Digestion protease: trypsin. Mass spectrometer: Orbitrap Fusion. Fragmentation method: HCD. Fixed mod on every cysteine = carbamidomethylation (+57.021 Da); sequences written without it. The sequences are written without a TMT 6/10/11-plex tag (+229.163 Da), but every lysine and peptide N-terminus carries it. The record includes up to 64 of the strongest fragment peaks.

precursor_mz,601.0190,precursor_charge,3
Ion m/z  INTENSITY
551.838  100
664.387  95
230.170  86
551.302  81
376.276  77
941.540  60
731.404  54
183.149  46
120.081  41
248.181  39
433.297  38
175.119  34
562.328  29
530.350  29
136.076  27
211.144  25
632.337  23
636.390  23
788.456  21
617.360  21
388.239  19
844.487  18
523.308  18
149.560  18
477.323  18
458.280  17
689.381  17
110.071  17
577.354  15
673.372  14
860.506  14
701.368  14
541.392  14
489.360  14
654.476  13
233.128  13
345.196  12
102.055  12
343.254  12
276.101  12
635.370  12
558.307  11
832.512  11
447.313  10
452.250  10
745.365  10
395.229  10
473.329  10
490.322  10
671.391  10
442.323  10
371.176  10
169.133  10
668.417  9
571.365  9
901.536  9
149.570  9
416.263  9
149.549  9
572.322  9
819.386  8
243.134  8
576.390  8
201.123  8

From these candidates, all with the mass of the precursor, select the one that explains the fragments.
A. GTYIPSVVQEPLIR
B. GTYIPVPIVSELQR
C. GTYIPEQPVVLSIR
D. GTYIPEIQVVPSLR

The answer is GTYIPVPIVSELQR, option B. The counts of b and y ions that match are 4 for A, 10 for B, 4 for C and 5 for D.

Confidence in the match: firm, 99%
Annotation: immonium E at 102.055, immonium Y at 136.076, y1+ at 175.119, cleaved tag at 230.170, b2+ at 388.239, y3+ at 416.263, a3+ at 523.308, b3+ at 551.302, y11-NH3++ at 617.360, y5+ at 632.337, a4+ at 636.390, b4+ at 664.387, y6+ at 731.404, a6+ at 832.512, y7+ at 844.487, b6+ at 860.506, y8+ at 941.540